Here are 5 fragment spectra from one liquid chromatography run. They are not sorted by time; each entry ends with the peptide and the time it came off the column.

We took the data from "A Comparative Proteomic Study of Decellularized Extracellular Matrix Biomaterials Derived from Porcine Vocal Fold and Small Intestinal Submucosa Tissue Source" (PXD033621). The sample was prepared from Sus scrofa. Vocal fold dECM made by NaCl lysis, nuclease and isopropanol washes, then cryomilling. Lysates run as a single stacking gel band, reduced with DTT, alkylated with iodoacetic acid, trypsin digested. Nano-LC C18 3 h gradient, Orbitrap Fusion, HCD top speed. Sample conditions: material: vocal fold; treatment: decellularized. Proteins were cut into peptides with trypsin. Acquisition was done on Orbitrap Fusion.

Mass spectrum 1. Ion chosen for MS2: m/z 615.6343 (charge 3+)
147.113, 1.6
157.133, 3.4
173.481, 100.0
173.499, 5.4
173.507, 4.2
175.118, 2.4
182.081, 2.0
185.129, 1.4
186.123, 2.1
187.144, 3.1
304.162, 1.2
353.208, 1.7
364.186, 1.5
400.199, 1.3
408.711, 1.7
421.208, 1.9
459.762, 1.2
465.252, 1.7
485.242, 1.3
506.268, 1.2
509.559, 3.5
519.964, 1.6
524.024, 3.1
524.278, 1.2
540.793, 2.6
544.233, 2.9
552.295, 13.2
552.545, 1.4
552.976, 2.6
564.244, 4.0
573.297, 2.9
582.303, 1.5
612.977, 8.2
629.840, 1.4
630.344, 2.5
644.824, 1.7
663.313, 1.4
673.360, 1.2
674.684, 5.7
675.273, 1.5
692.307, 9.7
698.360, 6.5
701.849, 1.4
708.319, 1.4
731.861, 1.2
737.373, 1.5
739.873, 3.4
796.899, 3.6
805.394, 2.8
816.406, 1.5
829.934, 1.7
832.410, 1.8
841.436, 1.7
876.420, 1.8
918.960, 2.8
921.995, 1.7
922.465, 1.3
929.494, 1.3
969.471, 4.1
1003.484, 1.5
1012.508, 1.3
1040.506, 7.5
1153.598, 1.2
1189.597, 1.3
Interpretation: YVHPLTEEAIQEMER
How sure: near certain, 99%
Not ruled out: -
Fragment assignments:
y1 175.118
y2 304.162
b3 400.199
b8^2 485.242
y4 564.244
y5-NH3 675.273
y5 692.307
y6 805.394
y14-H2O^2 832.410
y7 876.420
b8 969.471
a9 1012.508
b9 1040.506
b10 1153.598
tR = 67.3 min

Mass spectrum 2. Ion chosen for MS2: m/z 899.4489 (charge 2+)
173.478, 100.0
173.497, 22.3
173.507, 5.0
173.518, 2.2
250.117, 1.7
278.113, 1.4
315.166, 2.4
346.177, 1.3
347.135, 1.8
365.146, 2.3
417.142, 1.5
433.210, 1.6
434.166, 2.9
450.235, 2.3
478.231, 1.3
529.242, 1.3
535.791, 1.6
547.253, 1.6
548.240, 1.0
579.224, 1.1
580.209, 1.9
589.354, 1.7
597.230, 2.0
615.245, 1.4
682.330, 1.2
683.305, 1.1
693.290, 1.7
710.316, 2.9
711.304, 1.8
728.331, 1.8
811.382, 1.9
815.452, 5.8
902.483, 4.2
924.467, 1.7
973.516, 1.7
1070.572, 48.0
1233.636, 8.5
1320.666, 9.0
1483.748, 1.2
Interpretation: ISNYSYPASPESIELK
How sure: near certain, 99%
Not ruled out: -
Fragment assignments:
b3 315.166
int(SNY-H2O) 347.135
int(SNY) 365.146
a4 450.235
b4 478.231
y10^2 535.791
b5-H2O 547.253
b5-NH3 548.240
y5 589.354
b6-H2O 710.316
b6-NH3 711.304
b6 728.331
y7 815.452
y8 902.483
y9 973.516
y10 1070.572
y11 1233.636
y12 1320.666
y13 1483.748
tR = 69.5 min

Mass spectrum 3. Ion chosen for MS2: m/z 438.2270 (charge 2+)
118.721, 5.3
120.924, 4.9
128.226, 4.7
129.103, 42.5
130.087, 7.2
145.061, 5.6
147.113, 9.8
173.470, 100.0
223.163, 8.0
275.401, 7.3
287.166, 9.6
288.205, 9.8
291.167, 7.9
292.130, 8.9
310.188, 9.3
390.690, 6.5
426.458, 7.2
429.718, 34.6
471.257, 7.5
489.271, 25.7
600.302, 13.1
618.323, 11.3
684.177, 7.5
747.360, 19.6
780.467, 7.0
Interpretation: KEEPTSGK
How sure: near certain, 98%
Not ruled out: -
Fragment assignments:
y1-H2O 129.103
y1-NH3 130.087
y1 147.113
y3 291.167
prec-NH3^2 429.718
y5-H2O 471.257
y5 489.271
y6-H2O 600.302
y7 747.360
tR = 16.6 min

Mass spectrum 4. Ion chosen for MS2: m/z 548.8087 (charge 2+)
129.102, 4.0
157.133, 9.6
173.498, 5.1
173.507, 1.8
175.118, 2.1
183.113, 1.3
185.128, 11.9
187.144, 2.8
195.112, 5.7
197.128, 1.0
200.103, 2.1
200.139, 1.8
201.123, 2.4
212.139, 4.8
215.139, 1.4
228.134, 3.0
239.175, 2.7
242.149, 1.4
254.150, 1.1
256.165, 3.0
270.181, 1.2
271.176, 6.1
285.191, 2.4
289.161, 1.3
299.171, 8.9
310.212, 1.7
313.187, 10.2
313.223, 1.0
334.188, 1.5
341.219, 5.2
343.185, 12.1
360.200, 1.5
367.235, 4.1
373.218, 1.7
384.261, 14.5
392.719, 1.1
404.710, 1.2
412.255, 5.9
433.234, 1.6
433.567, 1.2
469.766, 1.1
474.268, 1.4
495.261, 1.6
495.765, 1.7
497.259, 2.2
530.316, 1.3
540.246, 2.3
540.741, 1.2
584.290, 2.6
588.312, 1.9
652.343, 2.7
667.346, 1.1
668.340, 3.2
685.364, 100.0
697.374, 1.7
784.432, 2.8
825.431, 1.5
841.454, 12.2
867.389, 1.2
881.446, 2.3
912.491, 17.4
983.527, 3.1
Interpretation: LAAGVPNTPTR
How sure: near certain, 99%
Not ruled out: -
Fragment assignments:
a2 157.133
y1 175.118
b2 185.128
int(VP) 197.128
int(AAG) 200.103
int(AGV) 228.134
int(GVP) 254.150
b3 256.165
a4 285.191
int(AAGV) 299.171
b4 313.187
y6^2 343.185
y3 373.218
a5 384.261
y7^2 392.719
b5 412.255
y4 474.268
y5 588.312
y6-H2O 667.346
y6-NH3 668.340
y6 685.364
y7 784.432
y8 841.454
y9 912.491
y10 983.527
tR = 26.4 min

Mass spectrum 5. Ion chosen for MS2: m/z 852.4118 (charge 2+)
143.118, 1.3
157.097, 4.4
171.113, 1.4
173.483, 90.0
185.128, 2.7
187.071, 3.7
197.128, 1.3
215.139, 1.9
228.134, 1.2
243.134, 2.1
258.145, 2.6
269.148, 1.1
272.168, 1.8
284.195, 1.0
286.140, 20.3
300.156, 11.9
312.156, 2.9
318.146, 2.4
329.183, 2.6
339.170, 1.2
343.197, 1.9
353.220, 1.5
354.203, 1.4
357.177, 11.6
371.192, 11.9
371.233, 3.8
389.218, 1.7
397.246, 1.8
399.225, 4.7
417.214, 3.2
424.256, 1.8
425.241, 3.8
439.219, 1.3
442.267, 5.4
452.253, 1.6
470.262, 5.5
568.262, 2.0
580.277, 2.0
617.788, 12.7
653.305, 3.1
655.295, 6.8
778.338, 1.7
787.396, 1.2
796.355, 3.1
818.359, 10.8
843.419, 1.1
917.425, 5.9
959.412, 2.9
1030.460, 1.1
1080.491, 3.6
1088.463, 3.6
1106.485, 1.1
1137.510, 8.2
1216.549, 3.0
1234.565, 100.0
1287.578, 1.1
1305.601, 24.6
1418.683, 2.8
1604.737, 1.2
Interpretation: VGEIAPGYVYSEYEK
How sure: near certain, 99%
Not ruled out: -
Fragment assignments:
b2 157.097
int(IA) 185.128
int(GE) 187.071
int(EI-CO) 215.139
int(EI) 243.134
a3 258.145
b3 286.140
int(GEI) 300.156
int(PGY) 318.146
int(GEIA) 371.192
b4 399.225
int(PGYV) 417.214
y3 439.219
a5 442.267
b5-H2O 452.253
b5 470.262
y4 568.262
int(PGYVY) 580.277
y10^2 617.788
y11^2 653.305
y5 655.295
b8 787.396
y6 818.359
y7 917.425
y8 1080.491
y9 1137.510
y10-H2O 1216.549
y10 1234.565
y11-H2O 1287.578
y11 1305.601
y12 1418.683
y14 1604.737
tR = 68.3 min